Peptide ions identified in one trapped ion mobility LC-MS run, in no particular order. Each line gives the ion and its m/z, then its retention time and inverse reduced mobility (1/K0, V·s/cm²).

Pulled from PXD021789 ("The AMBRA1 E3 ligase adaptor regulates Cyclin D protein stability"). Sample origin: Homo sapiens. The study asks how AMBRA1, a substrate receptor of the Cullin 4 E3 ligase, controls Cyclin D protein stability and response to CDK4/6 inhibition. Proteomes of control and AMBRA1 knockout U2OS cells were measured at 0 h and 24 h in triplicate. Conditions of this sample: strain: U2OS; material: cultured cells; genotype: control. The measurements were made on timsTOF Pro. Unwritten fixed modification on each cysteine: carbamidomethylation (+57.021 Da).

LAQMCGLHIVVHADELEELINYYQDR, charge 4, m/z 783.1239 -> 1/K0 1.005, RT 34.2 min
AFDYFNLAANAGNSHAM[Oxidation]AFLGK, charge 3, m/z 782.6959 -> 1/K0 0.980, RT 26.6 min
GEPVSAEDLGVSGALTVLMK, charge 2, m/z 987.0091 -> 1/K0 1.195, RT 31.9 min
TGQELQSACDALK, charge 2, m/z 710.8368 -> 1/K0 0.986, RT 13.0 min
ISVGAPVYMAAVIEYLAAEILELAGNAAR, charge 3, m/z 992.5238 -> 1/K0 1.208, RT 47.4 min
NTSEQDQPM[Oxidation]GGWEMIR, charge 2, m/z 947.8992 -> 1/K0 1.109, RT 18.1 min
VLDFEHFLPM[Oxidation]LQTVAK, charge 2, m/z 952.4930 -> 1/K0 1.183, RT 31.9 min
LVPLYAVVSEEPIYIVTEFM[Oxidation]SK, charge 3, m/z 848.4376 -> 1/K0 0.980, RT 41.6 min
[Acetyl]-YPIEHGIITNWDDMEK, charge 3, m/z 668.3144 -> 1/K0 0.874, RT 25.8 min
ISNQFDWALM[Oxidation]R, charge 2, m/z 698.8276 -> 1/K0 0.988, RT 21.9 min
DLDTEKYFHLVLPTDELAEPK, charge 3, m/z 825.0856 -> 1/K0 1.054, RT 37.3 min
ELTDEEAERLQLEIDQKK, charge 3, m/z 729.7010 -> 1/K0 0.985, RT 18.8 min
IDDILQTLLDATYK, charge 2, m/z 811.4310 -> 1/K0 1.070, RT 37.0 min
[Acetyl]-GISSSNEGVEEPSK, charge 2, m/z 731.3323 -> 1/K0 1.004, RT 10.6 min
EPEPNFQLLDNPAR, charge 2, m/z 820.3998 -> 1/K0 1.072, RT 22.0 min
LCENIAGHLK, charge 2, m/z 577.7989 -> 1/K0 0.941, RT 10.8 min
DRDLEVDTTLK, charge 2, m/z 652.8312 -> 1/K0 0.948, RT 12.6 min
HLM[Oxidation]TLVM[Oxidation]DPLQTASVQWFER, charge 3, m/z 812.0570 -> 1/K0 0.971, RT 28.9 min
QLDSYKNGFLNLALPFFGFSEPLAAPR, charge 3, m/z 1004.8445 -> 1/K0 1.040, RT 40.8 min
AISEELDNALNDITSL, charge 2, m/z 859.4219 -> 1/K0 1.093, RT 35.1 min
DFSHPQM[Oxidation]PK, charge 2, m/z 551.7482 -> 1/K0 0.904, RT 5.1 min